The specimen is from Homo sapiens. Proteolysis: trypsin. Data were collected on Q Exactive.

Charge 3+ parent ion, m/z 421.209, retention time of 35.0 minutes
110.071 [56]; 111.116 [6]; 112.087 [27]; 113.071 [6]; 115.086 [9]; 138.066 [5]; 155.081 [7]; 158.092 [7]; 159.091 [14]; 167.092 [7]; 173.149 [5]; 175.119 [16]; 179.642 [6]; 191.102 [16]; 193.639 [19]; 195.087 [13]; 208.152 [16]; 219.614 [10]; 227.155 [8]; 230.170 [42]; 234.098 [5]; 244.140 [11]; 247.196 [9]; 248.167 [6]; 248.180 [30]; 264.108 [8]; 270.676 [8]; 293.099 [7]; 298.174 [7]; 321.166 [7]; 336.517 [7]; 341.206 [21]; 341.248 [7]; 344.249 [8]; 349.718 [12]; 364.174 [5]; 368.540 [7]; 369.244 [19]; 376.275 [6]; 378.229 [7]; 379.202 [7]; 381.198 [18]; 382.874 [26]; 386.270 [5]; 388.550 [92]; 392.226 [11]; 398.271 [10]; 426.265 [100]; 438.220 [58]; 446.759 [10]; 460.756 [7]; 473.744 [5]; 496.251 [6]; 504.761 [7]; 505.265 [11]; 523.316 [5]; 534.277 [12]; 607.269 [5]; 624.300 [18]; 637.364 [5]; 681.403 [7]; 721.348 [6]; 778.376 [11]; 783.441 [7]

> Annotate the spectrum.
175.119,y1 +R
386.270,b1 +(tmt)-R
193.639,b1++
270.676,b3++ +GP
783.441,b5 +WG
392.226,b5++
460.756,b6++ +H
158.092,y1-NH3
244.140,y2-H3PO4
381.198,y3-H3PO4
191.102,y3-H3PO4++
438.220,y4-H3PO4
219.614,y4-H3PO4++
624.300,y5-H3PO4
721.348,y6-H3PO4
778.376,y7-H3PO4
426.265,b2-NH3
523.316,b3-NH3
388.550,prec-H3PO4+++
155.081,int. GP
167.092,int. GH-CO
195.087,int. GH
110.071,imm(H)
112.087,imm(R-NH3)
159.091,imm(W)
230.170,cleaved tag

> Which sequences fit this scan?
- (tmt)-RGPWGHS(ph)R (prob. 0.99)